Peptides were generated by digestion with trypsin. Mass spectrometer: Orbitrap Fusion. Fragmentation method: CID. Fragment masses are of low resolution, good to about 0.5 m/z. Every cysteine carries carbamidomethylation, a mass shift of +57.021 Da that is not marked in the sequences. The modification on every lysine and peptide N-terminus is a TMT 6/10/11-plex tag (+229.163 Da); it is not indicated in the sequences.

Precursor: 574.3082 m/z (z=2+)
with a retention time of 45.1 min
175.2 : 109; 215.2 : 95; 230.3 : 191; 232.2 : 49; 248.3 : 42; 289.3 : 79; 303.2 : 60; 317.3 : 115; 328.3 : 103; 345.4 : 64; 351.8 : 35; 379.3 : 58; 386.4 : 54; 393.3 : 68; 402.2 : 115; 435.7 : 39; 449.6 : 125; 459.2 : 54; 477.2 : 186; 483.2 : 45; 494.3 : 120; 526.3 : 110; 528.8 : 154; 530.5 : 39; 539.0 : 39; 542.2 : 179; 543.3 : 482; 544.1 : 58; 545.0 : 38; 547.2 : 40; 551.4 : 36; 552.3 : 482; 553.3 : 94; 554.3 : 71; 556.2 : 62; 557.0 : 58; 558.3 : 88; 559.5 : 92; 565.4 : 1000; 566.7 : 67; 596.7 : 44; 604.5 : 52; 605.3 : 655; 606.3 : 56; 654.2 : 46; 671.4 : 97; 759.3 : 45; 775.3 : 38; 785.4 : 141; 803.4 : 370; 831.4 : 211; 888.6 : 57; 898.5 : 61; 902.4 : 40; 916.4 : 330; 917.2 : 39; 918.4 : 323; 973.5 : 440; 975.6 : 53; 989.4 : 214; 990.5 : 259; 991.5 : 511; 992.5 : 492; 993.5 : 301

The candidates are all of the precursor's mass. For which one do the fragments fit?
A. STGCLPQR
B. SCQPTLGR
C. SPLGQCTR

Best fit: B
The number of matched b and y ions is 5 for A, 12 for B and 4 for C.

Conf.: 99%
Fragment assignments:
175.2,y(1)
232.2,y(2)
345.4,y(3)
543.3,y(5)
671.4,y(6)
831.4,y(7)
317.3,b(1)
477.2,b(2)
605.3,b(3)
803.4,b(5)
916.4,b(6)
973.5,b(7)
328.3,y(3)-NH3
526.3,y(5)-NH3
459.2,b(2)-H2O
785.4,b(5)-H2O
898.5,b(6)-H2O
289.3,a(1)
888.6,a(6)
565.4,p-H2O^2+
606.3,b(3) isotope
917.2,b(6) isotope